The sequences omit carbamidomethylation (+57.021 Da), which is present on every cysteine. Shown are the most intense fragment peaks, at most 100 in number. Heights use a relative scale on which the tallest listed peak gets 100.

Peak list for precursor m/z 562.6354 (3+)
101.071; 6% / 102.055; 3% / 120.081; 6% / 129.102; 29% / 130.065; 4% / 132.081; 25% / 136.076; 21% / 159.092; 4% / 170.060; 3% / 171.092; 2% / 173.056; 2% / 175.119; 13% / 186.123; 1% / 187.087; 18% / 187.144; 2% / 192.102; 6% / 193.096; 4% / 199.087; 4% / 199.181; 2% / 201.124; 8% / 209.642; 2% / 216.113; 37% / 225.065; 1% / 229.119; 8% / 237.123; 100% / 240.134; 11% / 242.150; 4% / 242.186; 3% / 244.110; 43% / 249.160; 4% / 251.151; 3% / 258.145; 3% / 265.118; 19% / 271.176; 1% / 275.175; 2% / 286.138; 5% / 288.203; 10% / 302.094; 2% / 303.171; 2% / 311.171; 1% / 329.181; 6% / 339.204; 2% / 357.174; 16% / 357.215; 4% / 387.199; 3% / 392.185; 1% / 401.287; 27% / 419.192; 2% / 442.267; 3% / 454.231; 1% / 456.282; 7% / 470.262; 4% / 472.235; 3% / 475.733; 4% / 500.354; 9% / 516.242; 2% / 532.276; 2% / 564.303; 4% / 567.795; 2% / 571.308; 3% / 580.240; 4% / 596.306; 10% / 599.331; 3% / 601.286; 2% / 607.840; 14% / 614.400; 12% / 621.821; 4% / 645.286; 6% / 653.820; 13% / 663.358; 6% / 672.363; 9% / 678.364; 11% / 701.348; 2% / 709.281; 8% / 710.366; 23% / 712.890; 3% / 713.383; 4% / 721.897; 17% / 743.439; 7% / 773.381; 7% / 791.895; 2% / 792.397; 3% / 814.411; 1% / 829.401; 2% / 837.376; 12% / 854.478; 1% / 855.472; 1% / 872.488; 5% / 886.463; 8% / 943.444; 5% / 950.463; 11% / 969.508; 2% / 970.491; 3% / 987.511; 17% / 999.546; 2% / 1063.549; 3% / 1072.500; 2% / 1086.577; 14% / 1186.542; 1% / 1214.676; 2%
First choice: GWVEKVDEENVLIR
How sure: near certain
PTMs: none
Molecular formula: C75H120N20O24
Calculated mass: 1684.8784 Da
Protein match: Putative transcription elongation factor SPT5 homolog 1 (At4g08350, Q9STN3)
Residues: 444-457
Precursor neutral mass: 1684.884 Da
Ion assignments: 102.055 = E immonium | 159.092 = W immonium | 175.119 = y1 | 216.113 = a2 | 244.110 = b2 | 271.176 = y2-NH3 | 288.203 = y2 | 339.204 = int. VEK-H2O | 357.215 = int. VEK | 401.287 = y3 | 456.282 = int. VEKV | 472.235 = b8^2 | 500.354 = y4 | 599.331 = y10-NH3^2 | 607.840 = y10^2 | 614.400 = y5 | 663.358 = y11-H2O^2 | 672.363 = y11^2 | 712.890 = y12-H2O^2 | 713.383 = y12-NH3^2 | 721.897 = y12^2 | 743.439 = y6 | 814.411 = b7 | 854.478 = y7-H2O | 872.488 = y7 | 943.444 = b8 | 969.508 = y8-H2O | 970.491 = y8-NH3 | 987.511 = y8 | 1072.500 = b9 | 1086.577 = y9 | 1186.542 = b10 | 1214.676 = y10

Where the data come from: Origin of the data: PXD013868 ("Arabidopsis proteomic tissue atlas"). The material is from Arabidopsis thaliana. Recorded for this sample: strain: Columbia-0; genotype: wild type. enzyme=trypsin. These are HCD spectra acquired on Q Exactive HF.